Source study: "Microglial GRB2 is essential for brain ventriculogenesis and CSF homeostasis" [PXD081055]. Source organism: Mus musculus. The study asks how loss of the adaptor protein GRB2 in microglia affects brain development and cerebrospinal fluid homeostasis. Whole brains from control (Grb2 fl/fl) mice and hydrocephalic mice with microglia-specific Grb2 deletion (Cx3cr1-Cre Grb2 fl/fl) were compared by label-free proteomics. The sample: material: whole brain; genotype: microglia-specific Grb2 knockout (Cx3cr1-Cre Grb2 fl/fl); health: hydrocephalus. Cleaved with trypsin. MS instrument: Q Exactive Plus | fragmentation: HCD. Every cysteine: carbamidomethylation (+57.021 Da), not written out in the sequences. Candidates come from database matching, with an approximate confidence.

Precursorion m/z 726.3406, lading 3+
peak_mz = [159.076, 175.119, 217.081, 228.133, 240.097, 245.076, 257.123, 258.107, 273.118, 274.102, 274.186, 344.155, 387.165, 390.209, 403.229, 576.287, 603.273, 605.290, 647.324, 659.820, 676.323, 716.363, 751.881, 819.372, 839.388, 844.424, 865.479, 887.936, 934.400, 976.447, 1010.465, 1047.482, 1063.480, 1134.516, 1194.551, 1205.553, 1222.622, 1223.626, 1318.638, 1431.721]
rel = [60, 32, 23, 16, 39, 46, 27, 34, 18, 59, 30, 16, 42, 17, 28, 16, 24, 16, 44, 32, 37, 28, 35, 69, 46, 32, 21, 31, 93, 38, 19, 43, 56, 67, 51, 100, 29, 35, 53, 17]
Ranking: {"SADESGQALLAASHYASDEVR": "99%"}
Calculated mass: 2176.0033 Da
Error: -1.5 ppm
Backbone bonds with an ion: 17 of 20
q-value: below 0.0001
Source protein: Spectrin alpha chain, non-erythrocytic 1 (Sptan1, P16546)
Location: 419-439
Taxon: Mus musculus
Observed mass: 2176.000 Da
Order not shown by the fragments: S1-A2, G6-Q7, S17-D18
Fragment ions: 159.076 b2, 175.119 y1, 217.081 internal ES, 245.076 internal DE, 257.123 internal GQA, 273.118 internal SGQ, 274.102 b3, 274.186 y2, 344.155 internal SGQA, 403.229 y3, 605.290 y5, 659.820 y12^2, 676.323 y6, 716.363 y13^2, 751.881 y14^2, 839.388 y7, 844.424 y16^2, 887.936 y17^2, 976.447 y8, 1063.480 y9, 1134.516 y10, 1205.553 y11, 1318.638 y12, 1431.721 y13
Looks chimeric with: EQFLDGDAWTNR, charge 2, m/z 726.33; its peaks: 258.107 b2, 390.209 y3, 576.287 y4, 647.324 y5, 819.372 y7, 934.400 y8, 1047.482 y9, 1194.551 y10